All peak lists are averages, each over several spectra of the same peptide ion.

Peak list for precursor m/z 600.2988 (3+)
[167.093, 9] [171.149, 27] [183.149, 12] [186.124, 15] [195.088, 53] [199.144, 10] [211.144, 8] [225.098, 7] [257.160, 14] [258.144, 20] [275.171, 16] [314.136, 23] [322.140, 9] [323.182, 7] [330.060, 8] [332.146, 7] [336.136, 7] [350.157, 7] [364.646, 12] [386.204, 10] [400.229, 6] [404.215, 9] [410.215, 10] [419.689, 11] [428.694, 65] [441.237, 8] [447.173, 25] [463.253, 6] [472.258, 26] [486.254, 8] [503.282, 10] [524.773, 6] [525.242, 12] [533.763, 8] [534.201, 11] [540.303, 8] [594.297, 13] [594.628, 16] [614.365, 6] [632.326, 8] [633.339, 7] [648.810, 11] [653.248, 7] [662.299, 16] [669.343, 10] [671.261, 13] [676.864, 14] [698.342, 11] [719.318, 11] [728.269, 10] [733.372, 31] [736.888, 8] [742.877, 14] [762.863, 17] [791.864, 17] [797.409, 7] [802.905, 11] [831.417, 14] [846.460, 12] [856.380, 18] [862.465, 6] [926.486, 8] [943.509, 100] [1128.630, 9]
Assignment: DAVVLSTQHSEEIDQK
Estimated confidence: 0.60
Annotated peaks:
- y2 +QK, 275.171
- y4 +ID, 503.282
- y5 +E, 632.326
- b12^2, 648.810
- b14^2 +ID, 762.863
- y2-H2O, 257.160
- y4-NH3, 486.254
- b8-NH3, 797.409
- a3, 258.144
- precursor-H2O^3, 594.297
- precursor-NH3^3, 594.628

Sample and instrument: The biological source of the sample is Escherichia coli. Peptide fragmentation: HCD.